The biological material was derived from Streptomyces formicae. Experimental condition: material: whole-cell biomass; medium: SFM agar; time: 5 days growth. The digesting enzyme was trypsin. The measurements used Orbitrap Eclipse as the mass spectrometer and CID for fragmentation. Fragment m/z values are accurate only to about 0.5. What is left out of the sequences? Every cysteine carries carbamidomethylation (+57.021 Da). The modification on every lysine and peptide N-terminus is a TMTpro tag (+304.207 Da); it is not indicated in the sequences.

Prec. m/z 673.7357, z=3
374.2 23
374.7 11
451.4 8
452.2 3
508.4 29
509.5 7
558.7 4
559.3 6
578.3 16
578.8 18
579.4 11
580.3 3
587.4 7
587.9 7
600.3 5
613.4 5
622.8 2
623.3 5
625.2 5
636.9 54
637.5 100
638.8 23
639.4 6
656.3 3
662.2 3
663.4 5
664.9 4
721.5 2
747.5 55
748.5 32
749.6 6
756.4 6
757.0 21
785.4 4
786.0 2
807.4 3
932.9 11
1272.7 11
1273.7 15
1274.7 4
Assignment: GPGCLIITGVPAAGK
Estimated confidence: 90%
Mods: only the fixed ones
Calculated mass: 2018.1844 Da
Precursor mass error: +0.4 ppm
Intensity explained: 47%
Taxon: Streptomyces formicae
Measured neutral mass: 2018.185 Da
Residues whose order the peaks leave open: G1-G9, P11-A12
Fragment ions:
mz,ion
451.4,y(1)
579.4,y(3)
747.5,y(5)
374.2,y(5)^2
587.4,b(9)^2
1272.7,b(10)
636.9,b(10)^2
756.4,b(13)^2
578.3,b(9)-H2O^2
508.4,y(2) or b(7)^2
580.3,y(3) isotope
748.5,y(5) isotope